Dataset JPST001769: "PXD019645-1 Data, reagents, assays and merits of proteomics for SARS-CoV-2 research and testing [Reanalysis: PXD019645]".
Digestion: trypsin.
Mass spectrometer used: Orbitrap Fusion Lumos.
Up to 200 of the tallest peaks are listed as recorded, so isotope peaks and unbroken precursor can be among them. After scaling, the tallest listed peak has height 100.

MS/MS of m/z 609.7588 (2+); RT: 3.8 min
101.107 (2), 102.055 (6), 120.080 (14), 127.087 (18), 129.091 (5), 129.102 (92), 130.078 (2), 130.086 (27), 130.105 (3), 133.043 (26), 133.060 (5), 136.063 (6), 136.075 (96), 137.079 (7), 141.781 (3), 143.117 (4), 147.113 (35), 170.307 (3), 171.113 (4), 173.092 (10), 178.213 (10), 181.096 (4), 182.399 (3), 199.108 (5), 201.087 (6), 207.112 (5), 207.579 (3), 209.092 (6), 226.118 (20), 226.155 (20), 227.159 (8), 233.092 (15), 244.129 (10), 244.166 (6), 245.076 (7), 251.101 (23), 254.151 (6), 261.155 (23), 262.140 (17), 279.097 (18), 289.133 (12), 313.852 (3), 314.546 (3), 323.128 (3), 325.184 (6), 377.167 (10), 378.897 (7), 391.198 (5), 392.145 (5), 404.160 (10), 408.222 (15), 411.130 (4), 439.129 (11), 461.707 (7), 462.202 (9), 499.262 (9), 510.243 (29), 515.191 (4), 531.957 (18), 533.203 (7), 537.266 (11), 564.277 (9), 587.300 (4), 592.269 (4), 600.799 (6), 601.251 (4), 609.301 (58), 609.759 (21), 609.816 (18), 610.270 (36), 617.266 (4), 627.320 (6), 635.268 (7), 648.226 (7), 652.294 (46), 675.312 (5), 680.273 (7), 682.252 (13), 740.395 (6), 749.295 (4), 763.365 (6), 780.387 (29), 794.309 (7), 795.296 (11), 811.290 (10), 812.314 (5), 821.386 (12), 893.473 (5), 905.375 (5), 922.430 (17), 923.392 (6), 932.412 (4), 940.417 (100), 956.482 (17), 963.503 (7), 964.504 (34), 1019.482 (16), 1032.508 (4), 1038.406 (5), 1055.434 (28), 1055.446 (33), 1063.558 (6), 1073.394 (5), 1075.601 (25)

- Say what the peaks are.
  y1 (147.113) | y2 (261.155) | y3 (408.222) | y4 (537.266) | y5 (652.294) | y6 (780.387) | y7 (940.417) | y8 (1055.446) | b2 (279.097) | b3 (439.129) | b5 (682.252) | b6 (811.290) | y1-H2O (129.102) | y1-NH3 (130.086) | y2-NH3 (244.129) | y3-NH3 (391.198) | y5-NH3 (635.268) | y6-NH3 (763.365) | y7-NH3 (923.392) | y7-H2O²⁺ (461.707) | y7-NH3²⁺ (462.202) | a2 (251.101) | a3 (411.130) | precursor²⁺ (609.759) | internal DE (245.076) | internal C[Carbamidomethyl]K (289.133) | internal DEF (392.145) | internal DC[Carbamidomethyl]K (404.160) | internal C[Carbamidomethyl]KDE (533.203) | K immonium (101.107) | E immonium (102.055) | F immonium (120.080) | C(cam) immonium (133.043) | Y immonium (136.075) | y1-H2O M+1 (130.105) | Y immonium M+1 (137.079)

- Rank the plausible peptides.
    YDC[Carbamidomethyl]KDEFNK (0.99)